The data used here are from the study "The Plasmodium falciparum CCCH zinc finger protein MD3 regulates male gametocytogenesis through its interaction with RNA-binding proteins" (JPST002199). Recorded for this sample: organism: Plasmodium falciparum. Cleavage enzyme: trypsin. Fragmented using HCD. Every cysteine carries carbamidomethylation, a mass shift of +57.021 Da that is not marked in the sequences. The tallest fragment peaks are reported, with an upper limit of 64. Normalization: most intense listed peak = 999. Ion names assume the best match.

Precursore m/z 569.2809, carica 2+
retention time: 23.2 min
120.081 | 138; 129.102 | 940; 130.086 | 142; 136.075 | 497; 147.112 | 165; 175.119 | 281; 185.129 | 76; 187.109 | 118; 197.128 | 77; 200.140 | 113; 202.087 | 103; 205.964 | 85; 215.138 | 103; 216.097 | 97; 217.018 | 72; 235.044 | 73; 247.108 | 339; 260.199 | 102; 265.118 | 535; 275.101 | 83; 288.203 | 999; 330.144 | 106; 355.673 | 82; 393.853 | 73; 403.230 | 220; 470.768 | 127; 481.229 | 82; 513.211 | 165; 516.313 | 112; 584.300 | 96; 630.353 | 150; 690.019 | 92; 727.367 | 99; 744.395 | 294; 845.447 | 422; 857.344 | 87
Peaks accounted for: 175.119 is y1 +R | 288.203 is y2 +I | 403.230 is y3 +D | 516.313 is y4 +I | 630.353 is y5 +N | 744.395 is y6 +N | 845.447 is y7 +T | 727.367 is y6-NH3 | 275.101 is b2-H2O | 265.118 is a2 | 216.097 is internal TN | 136.075 is imm. Y
Peptide: EYTNNIDIR (confident, 99%)
Modifications: none | Formula: C48H76N14O18 | Matched intensity: 52% | Backbone bonds with an ion: 7 of 8 | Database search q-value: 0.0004